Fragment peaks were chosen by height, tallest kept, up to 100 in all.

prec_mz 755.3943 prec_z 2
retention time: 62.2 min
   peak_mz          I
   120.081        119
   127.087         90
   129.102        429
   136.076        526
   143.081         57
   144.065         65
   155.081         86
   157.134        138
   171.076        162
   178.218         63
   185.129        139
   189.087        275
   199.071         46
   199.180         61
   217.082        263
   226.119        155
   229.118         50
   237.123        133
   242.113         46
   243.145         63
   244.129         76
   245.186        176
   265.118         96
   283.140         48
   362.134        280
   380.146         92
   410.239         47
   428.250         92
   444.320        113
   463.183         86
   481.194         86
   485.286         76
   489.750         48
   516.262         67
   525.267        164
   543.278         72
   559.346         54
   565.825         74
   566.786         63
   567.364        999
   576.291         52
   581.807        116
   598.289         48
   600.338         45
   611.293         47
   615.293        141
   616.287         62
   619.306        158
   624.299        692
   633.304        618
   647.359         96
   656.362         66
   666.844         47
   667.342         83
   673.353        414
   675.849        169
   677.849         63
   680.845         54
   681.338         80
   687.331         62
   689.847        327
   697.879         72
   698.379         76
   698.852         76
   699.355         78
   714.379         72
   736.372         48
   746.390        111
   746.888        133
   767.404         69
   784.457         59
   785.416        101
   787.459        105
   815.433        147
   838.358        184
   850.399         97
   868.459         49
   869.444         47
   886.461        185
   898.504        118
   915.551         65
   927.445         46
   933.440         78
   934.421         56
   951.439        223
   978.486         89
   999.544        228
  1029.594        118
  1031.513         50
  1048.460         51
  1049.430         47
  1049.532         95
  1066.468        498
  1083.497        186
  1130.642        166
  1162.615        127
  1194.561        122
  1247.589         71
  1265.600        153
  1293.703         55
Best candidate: DTYTNKDLDKALL
Assignment confidence: almost certain
Modifications: none
Calculated mass: 1508.7722 Da
Precursor error: +1.2 ppm
Intensity explained: 52%
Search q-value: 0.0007
From protein: Hydroxymethylglutaryl-CoA synthase, mitochondrial (HMGCS2, P54868)
Residues: 345-357
Taxon: Homo sapiens
Stretches of unproven order: none
Fragment annotation:
mz,ion
136.076,immonium Y
157.134,int AL-CO
185.129,int AL
189.087,a2
199.071,b2-H2O
217.082,b2
229.118,int DL
237.123,int TY-CO
243.145,int NK
244.129,int KD
245.186,y2
265.118,int TY
362.134,b3-H2O
380.146,b3
428.250,int LDKA
444.320,y4
463.183,b4-H2O
481.194,b4
559.346,y5
565.825,y10 2+
624.299,b11-H2O 2+
633.304,b11 2+
647.359,y11 2+
680.845,b12-H2O 2+
681.338,b12-NH3 2+
689.847,b12 2+
697.879,y12 2+
698.379,y12 2+ isotope
746.390,prec-H2O 2+
746.888,prec-H2O 2+ isotope
787.459,y7
838.358,b7
915.551,y8
933.440,b8-H2O
934.421,b8-NH3
951.439,b8
1029.594,y9
1048.460,b9-H2O
1066.468,b9
1130.642,y10
1194.561,b10
1247.589,b11-H2O
1265.600,b11
1293.703,y11

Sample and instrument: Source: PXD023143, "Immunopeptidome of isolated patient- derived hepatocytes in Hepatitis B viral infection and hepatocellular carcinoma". The sample was prepared from Homo sapiens. The sample: extract: HLA-I bound peptides (immunoprecipitation). Take into account that no protease digestion was applied to these peptides. Fragment spectra were generated by HCD and measured on Orbitrap Fusion Lumos.